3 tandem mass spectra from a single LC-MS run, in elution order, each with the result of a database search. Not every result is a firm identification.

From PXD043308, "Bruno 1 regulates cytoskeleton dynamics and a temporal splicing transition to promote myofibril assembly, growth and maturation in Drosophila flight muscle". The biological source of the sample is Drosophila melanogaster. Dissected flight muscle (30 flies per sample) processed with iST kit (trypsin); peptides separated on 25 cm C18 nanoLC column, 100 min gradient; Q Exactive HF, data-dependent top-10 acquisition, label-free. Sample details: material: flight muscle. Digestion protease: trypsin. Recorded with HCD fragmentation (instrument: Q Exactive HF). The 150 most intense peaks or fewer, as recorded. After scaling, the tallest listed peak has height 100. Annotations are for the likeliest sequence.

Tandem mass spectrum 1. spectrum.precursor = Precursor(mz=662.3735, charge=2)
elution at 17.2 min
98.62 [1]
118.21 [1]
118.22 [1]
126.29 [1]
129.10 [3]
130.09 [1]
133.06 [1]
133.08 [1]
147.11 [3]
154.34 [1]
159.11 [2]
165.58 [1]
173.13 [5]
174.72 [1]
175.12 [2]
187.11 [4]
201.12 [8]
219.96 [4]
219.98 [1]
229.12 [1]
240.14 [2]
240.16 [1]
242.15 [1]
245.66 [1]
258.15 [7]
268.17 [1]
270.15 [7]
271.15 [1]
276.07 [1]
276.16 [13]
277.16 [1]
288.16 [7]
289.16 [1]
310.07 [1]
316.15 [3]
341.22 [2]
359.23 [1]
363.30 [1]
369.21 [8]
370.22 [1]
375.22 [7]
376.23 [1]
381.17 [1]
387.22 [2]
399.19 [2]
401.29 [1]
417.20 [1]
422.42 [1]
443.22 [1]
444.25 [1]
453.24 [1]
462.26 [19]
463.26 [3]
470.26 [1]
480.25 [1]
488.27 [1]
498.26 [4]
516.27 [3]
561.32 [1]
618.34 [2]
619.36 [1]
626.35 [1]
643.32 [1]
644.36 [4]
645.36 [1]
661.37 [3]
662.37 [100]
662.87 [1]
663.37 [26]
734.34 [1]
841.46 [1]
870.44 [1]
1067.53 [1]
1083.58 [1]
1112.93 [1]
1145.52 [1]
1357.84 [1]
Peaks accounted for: no assignments
Ranking: no reliable match

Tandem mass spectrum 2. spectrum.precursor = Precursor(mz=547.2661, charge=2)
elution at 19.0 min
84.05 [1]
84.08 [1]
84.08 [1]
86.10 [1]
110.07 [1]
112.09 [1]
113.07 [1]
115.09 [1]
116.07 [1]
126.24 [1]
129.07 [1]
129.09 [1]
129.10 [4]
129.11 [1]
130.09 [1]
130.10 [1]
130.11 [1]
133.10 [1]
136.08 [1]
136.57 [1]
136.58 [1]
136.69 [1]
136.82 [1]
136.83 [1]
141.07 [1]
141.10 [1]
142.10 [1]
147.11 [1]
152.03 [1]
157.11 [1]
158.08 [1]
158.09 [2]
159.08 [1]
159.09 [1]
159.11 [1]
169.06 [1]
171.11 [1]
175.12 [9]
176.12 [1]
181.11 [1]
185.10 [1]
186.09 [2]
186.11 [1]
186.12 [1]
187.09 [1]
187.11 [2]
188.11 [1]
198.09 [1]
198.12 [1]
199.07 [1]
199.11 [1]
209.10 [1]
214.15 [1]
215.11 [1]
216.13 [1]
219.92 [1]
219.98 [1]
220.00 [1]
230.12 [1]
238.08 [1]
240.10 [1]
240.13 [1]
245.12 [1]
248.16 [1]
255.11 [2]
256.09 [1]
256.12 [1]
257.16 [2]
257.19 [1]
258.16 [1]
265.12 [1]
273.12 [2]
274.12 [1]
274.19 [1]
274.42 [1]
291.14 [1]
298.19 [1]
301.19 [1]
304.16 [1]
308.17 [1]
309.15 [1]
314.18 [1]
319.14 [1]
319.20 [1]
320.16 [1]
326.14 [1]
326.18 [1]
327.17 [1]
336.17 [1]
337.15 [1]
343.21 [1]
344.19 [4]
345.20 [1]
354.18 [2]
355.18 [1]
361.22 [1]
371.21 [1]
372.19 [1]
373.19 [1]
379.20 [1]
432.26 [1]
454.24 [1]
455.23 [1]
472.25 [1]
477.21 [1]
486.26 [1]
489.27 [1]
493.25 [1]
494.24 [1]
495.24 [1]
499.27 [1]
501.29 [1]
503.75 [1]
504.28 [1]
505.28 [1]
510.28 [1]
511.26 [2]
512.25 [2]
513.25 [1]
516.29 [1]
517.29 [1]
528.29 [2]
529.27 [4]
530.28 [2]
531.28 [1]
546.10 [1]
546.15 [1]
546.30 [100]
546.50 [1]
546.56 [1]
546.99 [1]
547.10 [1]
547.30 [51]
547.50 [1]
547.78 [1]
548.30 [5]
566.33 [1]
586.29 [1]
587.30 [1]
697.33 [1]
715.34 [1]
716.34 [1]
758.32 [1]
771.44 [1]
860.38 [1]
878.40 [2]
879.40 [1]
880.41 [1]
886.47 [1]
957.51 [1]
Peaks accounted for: no assignments
Ranking: unassigned

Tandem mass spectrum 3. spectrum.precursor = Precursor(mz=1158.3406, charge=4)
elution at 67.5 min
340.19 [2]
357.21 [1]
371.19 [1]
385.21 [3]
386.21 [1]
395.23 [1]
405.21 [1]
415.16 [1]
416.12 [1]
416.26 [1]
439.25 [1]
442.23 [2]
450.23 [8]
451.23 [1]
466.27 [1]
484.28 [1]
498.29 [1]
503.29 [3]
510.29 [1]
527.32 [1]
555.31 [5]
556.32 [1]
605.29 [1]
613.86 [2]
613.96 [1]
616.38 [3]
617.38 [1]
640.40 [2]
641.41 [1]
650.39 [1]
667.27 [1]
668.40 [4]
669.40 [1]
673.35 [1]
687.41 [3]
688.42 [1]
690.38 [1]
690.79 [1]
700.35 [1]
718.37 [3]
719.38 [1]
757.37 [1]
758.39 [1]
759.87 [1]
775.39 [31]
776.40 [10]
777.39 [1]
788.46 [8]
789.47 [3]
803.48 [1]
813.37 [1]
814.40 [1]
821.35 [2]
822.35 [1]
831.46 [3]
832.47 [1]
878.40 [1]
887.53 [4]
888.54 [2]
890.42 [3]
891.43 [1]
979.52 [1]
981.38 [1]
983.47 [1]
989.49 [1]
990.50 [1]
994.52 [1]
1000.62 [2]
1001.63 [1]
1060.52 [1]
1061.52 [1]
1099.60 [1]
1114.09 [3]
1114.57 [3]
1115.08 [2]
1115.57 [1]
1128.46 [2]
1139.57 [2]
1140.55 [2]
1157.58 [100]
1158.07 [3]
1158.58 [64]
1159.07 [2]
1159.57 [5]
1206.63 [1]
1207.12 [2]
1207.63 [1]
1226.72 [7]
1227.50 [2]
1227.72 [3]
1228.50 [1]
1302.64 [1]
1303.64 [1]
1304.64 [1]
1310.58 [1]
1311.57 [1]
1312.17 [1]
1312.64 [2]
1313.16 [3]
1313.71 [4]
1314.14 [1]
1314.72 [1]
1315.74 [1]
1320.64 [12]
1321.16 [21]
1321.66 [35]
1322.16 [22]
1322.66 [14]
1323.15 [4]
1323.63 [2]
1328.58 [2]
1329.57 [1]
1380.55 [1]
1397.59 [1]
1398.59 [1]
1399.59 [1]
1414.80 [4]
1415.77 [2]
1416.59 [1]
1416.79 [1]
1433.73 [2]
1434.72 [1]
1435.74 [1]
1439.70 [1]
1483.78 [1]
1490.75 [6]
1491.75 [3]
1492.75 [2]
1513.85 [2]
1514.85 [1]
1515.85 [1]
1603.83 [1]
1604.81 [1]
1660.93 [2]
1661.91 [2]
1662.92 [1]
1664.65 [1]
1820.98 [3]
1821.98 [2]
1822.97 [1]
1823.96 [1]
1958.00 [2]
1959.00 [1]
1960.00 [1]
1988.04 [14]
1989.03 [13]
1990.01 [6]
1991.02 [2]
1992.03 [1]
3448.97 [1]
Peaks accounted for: no assignments
Ranking: no peptide assigned